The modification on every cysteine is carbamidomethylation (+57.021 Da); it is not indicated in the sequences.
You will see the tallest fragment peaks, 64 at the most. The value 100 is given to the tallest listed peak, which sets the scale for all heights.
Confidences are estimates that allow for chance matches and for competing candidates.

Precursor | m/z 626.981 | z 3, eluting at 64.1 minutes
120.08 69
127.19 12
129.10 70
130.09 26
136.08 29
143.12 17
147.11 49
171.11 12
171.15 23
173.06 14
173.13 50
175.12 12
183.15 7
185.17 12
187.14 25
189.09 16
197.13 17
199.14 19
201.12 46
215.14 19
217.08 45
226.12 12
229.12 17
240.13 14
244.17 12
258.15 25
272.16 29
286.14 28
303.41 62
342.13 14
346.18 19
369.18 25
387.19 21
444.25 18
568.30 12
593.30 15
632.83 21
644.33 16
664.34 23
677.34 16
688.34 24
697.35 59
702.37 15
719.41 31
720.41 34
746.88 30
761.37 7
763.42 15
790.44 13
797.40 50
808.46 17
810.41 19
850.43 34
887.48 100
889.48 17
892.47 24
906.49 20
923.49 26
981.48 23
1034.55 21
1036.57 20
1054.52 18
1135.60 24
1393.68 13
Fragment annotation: y8 887.48, y1-H2O 129.10, F immonium 120.08, y12++ 697.35, y14++ 797.40, y1 147.11, y13++ 746.88, int(GLT) 272.16, b3 286.14, y1-NH3 130.09, b4-H2O 369.18, a3 258.15, y10 1135.60, y12-H2O++ 688.34, b4 387.19, y9 1034.55, y11++ 632.83, y8++ 444.25, y6 677.34, b2 173.06, y12 1393.68, y7 790.44, y10++ 568.30
Proposed peptides:
1. DGLTVEETFPLKESGEK	confident
Modified residues: none | Chemical formula: C82H131N19O31 | Calculated monoisotopic mass: 1877.9258 Da | Bond coverage: 11 of 16 | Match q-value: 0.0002 | Precursor neutral mass: 1877.921 Da | Order not shown by the fragments: D1-G2, K12-E16

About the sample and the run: The proteins underwent trypsin digestion. Frag. method: HCD.